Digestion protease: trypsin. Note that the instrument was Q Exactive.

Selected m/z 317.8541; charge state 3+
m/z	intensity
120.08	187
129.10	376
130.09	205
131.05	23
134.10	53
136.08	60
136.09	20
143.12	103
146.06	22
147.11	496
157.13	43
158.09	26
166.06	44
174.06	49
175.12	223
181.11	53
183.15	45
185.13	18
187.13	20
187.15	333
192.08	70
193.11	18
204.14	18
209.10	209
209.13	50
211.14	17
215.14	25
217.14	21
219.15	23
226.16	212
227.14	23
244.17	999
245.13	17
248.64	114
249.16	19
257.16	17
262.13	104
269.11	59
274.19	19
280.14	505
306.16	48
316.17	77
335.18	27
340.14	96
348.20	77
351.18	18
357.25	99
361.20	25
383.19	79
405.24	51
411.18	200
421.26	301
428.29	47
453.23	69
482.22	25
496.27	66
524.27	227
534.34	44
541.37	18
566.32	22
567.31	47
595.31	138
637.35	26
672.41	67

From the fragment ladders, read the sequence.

The uncharged mass of the precursor at m/z 317.8541 (3+) is 950.540 Da.

The y series is read from the C-terminus and starts from water plus a proton (19.018):
y1 147.11: +128.09 = K
y2 244.17: +97.06 = P
y3 357.25: +113.08 = L/I
y4 428.29: +71.04 = A
y5 541.37: +113.08 = L/I
y6 672.41: +131.04 = M
Mass difference, last y ion to MH+: 279.14 = a gap that this step does not resolve

Start at 1.007 (a proton) and follow the b series from the N-terminus:
b 280.14: +279.13 = a gap that this step does not resolve
b 411.18: +131.04 = M
b 524.27: +113.09 = L/I
b 595.31: +71.04 = A
Going from the last b ion to the whole peptide (MH+ minus water): 338.23 = a gap that this step does not resolve

Partial sequence: <gap 279.13>MLALPK. Mass does not tell L from I, so L stands for either.

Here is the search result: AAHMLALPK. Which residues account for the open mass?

279.13 = AAH (calculated 279.133)
Its calculated mass is 950.537 Da, and the precursor gives 950.540.

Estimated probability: 0.99
Assignments: 129.10 (y1-H2O); 130.09 (y1-NH3); 147.11 (y1); 157.13 (internal-LA-CO); 181.11 (internal-AH-CO); 183.15 (internal-LP-CO); 185.13 (internal-LA); 209.10 (internal-AH); 211.14 (internal-LP); 217.14 (internal-ML-CO); 226.16 (y2-H2O); 227.14 (y2-NH3); 244.17 (y2); 245.13 (internal-ML); 262.13 (b3-H2O); 269.11 (internal-HM); 280.14 (b3); 316.17 (internal-MLA); 340.14 (internal-AHM); 357.25 (y3); 383.19 (a4); 405.24 (y7(2+)); 411.18 (b4); 428.29 (y4); 453.23 (internal-AHML); 496.27 (a5); 524.27 (b5); 541.37 (y5); 567.31 (a6); 595.31 (b6); 672.41 (y6)